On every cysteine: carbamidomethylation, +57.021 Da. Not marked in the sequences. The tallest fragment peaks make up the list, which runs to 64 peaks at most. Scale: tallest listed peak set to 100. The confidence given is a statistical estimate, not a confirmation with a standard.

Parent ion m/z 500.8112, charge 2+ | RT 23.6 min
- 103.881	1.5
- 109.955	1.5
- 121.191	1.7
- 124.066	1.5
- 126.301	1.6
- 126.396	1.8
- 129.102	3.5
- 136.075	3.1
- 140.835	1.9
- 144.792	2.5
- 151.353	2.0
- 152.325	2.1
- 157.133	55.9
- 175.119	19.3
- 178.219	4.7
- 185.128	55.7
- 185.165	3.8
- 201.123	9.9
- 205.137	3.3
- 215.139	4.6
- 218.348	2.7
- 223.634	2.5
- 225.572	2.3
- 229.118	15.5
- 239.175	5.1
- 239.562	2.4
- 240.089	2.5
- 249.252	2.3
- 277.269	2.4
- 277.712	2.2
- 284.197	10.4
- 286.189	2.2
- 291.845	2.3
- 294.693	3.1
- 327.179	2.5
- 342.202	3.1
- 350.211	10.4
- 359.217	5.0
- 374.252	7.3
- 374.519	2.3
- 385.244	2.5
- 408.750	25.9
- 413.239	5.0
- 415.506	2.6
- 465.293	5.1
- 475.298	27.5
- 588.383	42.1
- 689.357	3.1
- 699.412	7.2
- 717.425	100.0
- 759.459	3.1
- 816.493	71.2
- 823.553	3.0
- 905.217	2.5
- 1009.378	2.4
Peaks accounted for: 175.119 [y1 +R]; 374.252 [y3 +AK]; 475.298 [y4 +T]; 588.383 [y5 +L]; 294.693 [y5++]; 717.425 [y6 +E]; 359.217 [y6++]; 816.493 [y7 +V]; 408.750 [y7++]; 465.293 [y8++ +L]; 185.128 [b2 +AL]; 284.197 [b3 +V]; 413.239 [b4 +E]; 286.189 [y2-NH3]; 699.412 [y6-H2O]; 350.211 [y6-H2O++]; 157.133 [a2]; 385.244 [a4]; 201.123 [int(VE-CO)]; 215.139 [int(LT)]; 229.118 [int(VE)]; 342.202 [int(LVE)]
Candidate: ALVELTAKR - 0.99
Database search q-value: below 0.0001
Protein match: Uncharacterized protein (Fjoh_3246, A5FEV3)
Protein's organism: Flavobacterium johnsoniae
Precursor neutral mass: 999.608 Da

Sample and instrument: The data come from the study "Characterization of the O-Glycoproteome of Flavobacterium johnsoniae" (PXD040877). Taxonomy: Flavobacterium johnsoniae UW101. Sample details: strain: UW101; extract: SDS-PAGE gel bands, trypsin digest. Digestion protease: trypsin. Source instrument: Orbitrap Fusion Lumos.